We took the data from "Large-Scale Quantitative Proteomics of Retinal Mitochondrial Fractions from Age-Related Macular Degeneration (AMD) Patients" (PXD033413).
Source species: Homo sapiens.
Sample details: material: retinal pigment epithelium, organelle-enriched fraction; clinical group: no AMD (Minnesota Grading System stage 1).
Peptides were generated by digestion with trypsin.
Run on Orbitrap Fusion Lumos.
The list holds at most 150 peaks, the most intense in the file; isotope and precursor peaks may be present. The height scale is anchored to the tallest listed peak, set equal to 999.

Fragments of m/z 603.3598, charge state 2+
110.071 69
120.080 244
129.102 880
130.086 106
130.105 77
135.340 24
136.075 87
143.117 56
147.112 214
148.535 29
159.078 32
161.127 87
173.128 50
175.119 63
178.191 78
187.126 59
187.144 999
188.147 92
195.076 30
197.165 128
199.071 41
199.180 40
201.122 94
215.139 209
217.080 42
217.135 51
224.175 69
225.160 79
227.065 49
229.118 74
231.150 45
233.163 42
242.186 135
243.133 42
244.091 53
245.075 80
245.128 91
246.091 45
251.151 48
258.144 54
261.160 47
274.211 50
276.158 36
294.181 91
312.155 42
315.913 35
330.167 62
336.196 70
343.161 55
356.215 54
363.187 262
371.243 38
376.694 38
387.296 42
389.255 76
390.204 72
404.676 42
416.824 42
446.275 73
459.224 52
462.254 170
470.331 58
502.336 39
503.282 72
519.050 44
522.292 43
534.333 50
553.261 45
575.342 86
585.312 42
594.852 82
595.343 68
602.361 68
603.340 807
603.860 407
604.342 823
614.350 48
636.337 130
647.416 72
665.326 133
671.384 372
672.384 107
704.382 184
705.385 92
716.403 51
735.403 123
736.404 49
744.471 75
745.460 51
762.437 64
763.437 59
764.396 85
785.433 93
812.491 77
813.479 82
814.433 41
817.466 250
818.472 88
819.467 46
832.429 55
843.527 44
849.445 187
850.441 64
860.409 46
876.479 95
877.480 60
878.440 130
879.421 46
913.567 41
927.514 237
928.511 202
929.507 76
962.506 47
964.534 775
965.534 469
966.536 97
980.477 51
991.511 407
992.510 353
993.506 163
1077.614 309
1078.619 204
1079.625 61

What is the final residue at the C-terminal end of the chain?
Lysine, symbol K.

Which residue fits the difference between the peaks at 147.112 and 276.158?
That is a gap of 129.046, so it matches glutamate (E) (residue mass 129.043).

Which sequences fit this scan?
KLFLEIVSEK
Assignment confidence: confident

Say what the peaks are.
- immonium F, 120.080
- y1-H2O, 129.102
- y1-NH3, 130.086
- y1-H2O 13C, 130.105
- y1, 147.112
- b2-H2O, 224.175
- b2-NH3, 225.160
- b2, 242.186
- y2-H2O, 258.144
- y2, 276.158
- internal-LEI, 356.215
- y3, 363.187
- b3-H2O, 371.243
- b3, 389.255
- internal-FLE, 390.204
- y4, 462.254
- b4, 502.336
- internal-LFLE, 503.282
- y5, 575.342
- precursor-NH3^2+, 594.852
- b5-NH3, 614.350
- y6, 704.382
- y6 13C, 705.385
- b6, 744.471
- y7, 817.466
- y7 13C, 818.472
- b7, 843.527
- y8, 964.534
- y8 13C, 965.534
- y8 13C2, 966.536
- y9, 1077.614
- y9 13C, 1078.619
- y9 13C2, 1079.625
Probably co-isolated: EDLNVNEVFK (2+), giving b2 245.075, y2 294.181, y4 522.292, y5 636.337, y6 735.403, y7 849.445